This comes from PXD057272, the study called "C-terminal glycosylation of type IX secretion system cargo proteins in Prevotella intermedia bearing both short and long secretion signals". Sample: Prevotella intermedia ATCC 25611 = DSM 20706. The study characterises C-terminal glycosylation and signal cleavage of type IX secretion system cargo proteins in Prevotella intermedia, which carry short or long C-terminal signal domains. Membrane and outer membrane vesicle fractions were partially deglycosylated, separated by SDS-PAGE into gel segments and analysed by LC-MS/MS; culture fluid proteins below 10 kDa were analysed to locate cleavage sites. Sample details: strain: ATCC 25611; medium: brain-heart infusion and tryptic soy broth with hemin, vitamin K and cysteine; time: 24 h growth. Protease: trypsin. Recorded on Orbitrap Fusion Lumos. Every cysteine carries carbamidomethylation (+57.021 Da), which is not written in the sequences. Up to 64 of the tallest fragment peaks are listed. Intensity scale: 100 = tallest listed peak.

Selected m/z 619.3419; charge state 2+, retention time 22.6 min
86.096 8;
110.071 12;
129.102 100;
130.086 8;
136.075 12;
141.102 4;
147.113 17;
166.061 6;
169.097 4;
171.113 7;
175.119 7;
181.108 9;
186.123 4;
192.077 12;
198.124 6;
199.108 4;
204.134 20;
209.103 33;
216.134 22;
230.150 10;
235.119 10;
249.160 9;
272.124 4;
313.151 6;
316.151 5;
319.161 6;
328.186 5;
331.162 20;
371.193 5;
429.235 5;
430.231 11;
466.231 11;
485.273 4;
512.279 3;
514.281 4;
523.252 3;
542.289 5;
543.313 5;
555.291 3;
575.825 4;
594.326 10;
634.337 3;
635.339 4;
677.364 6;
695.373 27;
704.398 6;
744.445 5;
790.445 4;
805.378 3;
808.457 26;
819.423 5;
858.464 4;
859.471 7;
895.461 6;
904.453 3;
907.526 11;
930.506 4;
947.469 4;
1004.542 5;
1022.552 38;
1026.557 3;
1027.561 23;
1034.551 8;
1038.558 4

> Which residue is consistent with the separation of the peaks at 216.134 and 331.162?
Delta = 115.028; match: aspartate (D) (residue mass 115.027).

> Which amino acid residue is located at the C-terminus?
K (lysine).

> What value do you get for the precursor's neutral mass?
Taking the proton mass 1.00728 off the m/z and then multiplying by 2 gives 1236.669 Da.

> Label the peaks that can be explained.
y(1) +K 147.11, y(2) +G 204.13, y(3) +D 319.16, y(4) +F 466.23, y(5) +K 594.33, y(6) +T 695.37, y(7) +I 808.46, y(8) +V 907.53, y(9) +D 1022.55, y(10)^2 +K 575.83, b(2) +SK 216.13, b(3) +D 331.16, b(4) +V 430.23, b(5) +I 543.31, b(9) 1034.55, y(1)-H2O 129.10, y(1)-NH3 130.09, y(2)-H2O 186.12, y(6)-H2O 677.36, y(7)-H2O 790.45, y(9)-H2O 1004.54, b(2)-H2O 198.12, b(2)-NH3 199.11, b(3)-H2O 313.15, int. TK 230.15, int. DVI 328.19, int. DVIT 429.24, Imm-L/I 86.10

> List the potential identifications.
SKDVITKFDGK
Probability correct: 99%

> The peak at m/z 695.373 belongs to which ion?
m/z 695.373 represents y(6), namely the last 6 residues (TKFDGK), charge 1+.

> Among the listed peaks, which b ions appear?
b2, b3, b4, b5 and b9.